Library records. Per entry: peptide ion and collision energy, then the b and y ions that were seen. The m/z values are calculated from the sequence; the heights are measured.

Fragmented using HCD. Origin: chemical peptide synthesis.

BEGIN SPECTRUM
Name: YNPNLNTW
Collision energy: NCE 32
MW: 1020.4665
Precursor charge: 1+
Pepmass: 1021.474
mz	I(rel)	Annotation
278.114	61	b2+
306.145	25	y2+
489.209	25	b4+
602.293	41	b5+
716.336	12	b6+
744.367	100	y6+
END SPECTRUM

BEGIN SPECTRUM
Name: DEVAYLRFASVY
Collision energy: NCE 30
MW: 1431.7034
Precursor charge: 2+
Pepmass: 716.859
mz	I(rel)	Annotation
182.081	33	y1+
245.077	100	b2+
281.150	14	y2+
344.145	43	b3+
368.182	2	y3+
415.182	16	b4+
742.388	15	y6+
847.431	12	b7+
855.472	27	y7+
994.499	4	b8+
1018.536	42	y8+
1065.536	22	b9+
1089.573	53	y9+
1152.568	38	b10+
1188.641	14	y10+
1251.637	14	b11+
END SPECTRUM

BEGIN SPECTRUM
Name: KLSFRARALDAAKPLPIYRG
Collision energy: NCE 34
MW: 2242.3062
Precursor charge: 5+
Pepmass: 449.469
mz	I(rel)	Annotation
232.140	2	y2+
303.174	63	y5++
386.896	2	b10+++
395.204	35	y3+
410.575	1	b11+++
434.254	4	b12+++
472.290	2	y8++
476.953	2	b13+++
508.288	31	y4+
509.304	14	b14+++
579.841	13	b10++
605.341	100	y5+
615.359	8	b11++
650.878	32	b12++
657.382	1	y12++
714.925	9	b13++
718.425	3	y6+
763.452	1	b14++
815.477	2	y7+
END SPECTRUM

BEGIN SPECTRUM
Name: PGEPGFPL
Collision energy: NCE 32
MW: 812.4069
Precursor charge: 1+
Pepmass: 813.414
mz	I(rel)	Annotation
155.081	34	b2+
229.155	100	y2+
284.124	91	b3+
376.223	16	y3+
381.177	16	b4+
438.198	17	b5+
530.297	61	y5+
585.267	98	b6+
END SPECTRUM

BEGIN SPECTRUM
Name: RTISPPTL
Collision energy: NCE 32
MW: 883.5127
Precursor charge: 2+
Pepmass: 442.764
mz	I(rel)	Annotation
132.102	48	y1+
233.150	3	y2+
258.156	6	b2+
278.166	28	b5++
326.692	9	b6++
330.202	5	y3+
371.240	5	b3+
377.216	5	b7++
427.255	15	y4+
458.272	100	b4+
555.325	17	b5+
627.371	15	y6+
753.425	33	b7+
END SPECTRUM

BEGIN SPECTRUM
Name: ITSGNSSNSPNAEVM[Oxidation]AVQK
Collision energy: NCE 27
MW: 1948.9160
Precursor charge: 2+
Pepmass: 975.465
mz	I(rel)	Annotation
147.113	11	y1+
215.139	8	b2+
275.171	36	y2+
359.193	2	b4+
374.240	18	y3+
445.277	23	y4+
473.235	14	b5+
551.782	4	y10++
560.267	9	b6+
592.312	34	y5+
647.299	5	b7+
691.381	26	y6+
695.835	2	y13++
739.351	3	y14++
761.342	12	b8+
820.423	24	y7+
824.883	7	y16++
848.374	23	b9+
868.399	21	y17++
891.460	12	y8+
918.923	9	y18++
1005.503	5	y9+
1059.470	3	b11+
1102.556	100	y10+
1130.507	5	b12+
1189.588	41	y11+
1259.550	5	b13+
1303.631	20	y12+
1358.618	4	b14+
1390.663	22	y13+
1477.695	14	y14+
1505.654	2	b15+
1576.691	2	b16+
1591.738	2	y15+
1648.760	2	y16+
1675.759	3	b17+
1735.792	3	y17+
END SPECTRUM

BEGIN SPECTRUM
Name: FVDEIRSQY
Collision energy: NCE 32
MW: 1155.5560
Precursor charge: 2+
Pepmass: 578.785
mz	I(rel)	Annotation
182.081	8	y1+
247.144	27	b2+
362.171	10	b3+
397.172	1	y3+
491.214	2	b4+
553.273	10	y4+
666.357	22	y5+
760.399	2	b6+
795.400	17	y6+
910.427	100	y7+
975.489	2	b8+
1009.495	13	y8+
END SPECTRUM

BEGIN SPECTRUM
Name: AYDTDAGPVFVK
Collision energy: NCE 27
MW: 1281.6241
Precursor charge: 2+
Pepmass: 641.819
mz	I(rel)	Annotation
147.113	17	y1+
235.108	69	b2+
246.181	16	y2+
350.135	43	b3+
393.250	29	y3+
451.182	13	b4+
467.256	2	y9++
566.209	9	b5+
589.371	18	y5+
606.301	4	y11++
637.246	6	b6+
646.392	57	y6+
694.268	3	b7+
717.429	51	y7+
832.456	46	y8+
890.389	2	b9+
933.504	51	y9+
1037.457	2	b10+
1048.531	100	y10+
1211.594	1	y11+
END SPECTRUM

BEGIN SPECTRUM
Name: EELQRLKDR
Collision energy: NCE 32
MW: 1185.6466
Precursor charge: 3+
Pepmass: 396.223
mz	I(rel)	Annotation
175.119	53	y1+
259.092	4	b2+
266.166	2	y4++
290.146	19	y2+
344.217	32	y5++
408.246	74	y6++
418.241	18	y3+
464.788	100	y7++
529.309	31	y8++
531.325	16	y4+
END SPECTRUM

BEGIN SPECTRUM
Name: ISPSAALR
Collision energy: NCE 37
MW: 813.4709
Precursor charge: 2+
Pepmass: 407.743
mz	I(rel)	Annotation
175.119	27	y1+
201.123	10	b2+
288.203	4	y2+
307.685	15	y6++
359.240	9	y3+
430.277	29	y4+
517.309	100	y5+
614.362	47	y6+
701.394	13	y7+
END SPECTRUM

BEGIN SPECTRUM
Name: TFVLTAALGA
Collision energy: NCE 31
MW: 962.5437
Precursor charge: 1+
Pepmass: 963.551
mz	I(rel)	Annotation
147.076	2	y2+
249.123	78	b2+
260.160	10	y3+
331.198	3	y4+
348.192	100	b3+
402.235	3	y5+
461.276	33	b4+
503.282	4	y6+
562.324	18	b5+
633.361	38	b6+
704.398	52	b7+
817.482	6	b8+
874.503	3	b9+
END SPECTRUM

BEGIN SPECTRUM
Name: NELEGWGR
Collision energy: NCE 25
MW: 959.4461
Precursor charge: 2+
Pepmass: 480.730
mz	I(rel)	Annotation
175.119	2	y1+
232.140	13	y2+
244.093	59	b2+
357.177	27	b3+
359.188	3	y6++
418.220	7	y3+
475.241	55	y4+
486.219	5	b4+
604.284	78	y5+
717.368	100	y6+
846.410	4	y7+
END SPECTRUM